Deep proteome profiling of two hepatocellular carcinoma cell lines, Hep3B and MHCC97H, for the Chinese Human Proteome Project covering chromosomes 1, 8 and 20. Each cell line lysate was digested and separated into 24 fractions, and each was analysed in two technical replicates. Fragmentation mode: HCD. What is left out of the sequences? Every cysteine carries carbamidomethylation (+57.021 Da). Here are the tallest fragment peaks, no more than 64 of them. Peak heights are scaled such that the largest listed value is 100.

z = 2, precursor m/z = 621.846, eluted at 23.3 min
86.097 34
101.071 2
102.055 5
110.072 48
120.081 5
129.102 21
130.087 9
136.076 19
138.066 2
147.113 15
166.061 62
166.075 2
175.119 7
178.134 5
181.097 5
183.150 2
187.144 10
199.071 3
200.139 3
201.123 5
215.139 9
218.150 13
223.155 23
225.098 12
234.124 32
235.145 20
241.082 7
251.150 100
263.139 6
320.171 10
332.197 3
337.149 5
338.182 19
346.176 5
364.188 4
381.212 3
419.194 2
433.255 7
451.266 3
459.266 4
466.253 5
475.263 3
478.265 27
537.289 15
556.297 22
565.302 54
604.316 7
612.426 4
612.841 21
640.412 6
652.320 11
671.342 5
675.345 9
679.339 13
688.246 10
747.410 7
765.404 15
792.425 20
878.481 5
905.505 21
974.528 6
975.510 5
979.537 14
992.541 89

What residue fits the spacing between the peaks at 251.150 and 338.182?
Difference 87.032, in line with serine (S) (residue mass 87.032).

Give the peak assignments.
  86.097 imm L/I
  110.072 imm H
  129.102 y1-H2O
  130.087 y1-NH3
  136.076 imm Y
  147.113 y1
  200.139 y2-H2O
  201.123 y2-NH3
  218.150 y2
  223.155 a2
  225.098 int(HS)
  251.150 b2
  320.171 b3-H2O
  338.182 b3
  364.188 y3-NH3
  381.212 y3
  419.194 int(SPYA)
  433.255 b4-H2O
  451.266 b4
  478.265 y4
  556.297 y10-H2O++
  565.302 y5
  612.841 precursor-H2O++
  679.339 y6
  747.410 b7-H2O
  792.425 y7
  905.505 y8
  974.528 y9-H2O
  975.510 y9-NH3
  992.541 y9

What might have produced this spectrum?
IHSILNSPYAK
Posterior probability: 0.99
Alternatives: none